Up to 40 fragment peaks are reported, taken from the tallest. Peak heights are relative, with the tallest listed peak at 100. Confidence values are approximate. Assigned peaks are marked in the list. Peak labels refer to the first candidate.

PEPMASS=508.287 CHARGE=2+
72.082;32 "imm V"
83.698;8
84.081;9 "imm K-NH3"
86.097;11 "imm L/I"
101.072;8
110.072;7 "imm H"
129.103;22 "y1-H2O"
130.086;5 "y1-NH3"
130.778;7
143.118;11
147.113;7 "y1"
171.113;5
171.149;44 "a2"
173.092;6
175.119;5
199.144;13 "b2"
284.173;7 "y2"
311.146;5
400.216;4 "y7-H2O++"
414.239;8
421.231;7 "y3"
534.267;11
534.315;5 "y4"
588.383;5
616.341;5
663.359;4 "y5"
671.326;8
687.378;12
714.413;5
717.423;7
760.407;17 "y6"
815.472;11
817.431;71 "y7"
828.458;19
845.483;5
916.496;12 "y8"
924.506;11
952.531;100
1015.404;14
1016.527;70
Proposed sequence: VVGPELHHK
Assignment confidence: very strong
Formula: C46H74N14O12 | Calculated mass: 1014.5611 Da | Share of listed intensity explained: 44% | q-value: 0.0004 | From protein: Plectin (PLEC, Q15149)

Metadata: Material from Homo sapiens was analysed. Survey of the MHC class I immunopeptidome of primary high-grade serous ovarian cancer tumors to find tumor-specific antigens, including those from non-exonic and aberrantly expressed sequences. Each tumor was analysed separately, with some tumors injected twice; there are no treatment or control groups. The sample: material: ovarian tumor tissue; clinical group: high-grade serous ovarian carcinoma; extract: MHC class I immunoprecipitated peptides (W6/32). The peptides were not produced by a protease digestion step. The mass spectrometer used for acquisition was Q Exactive HF.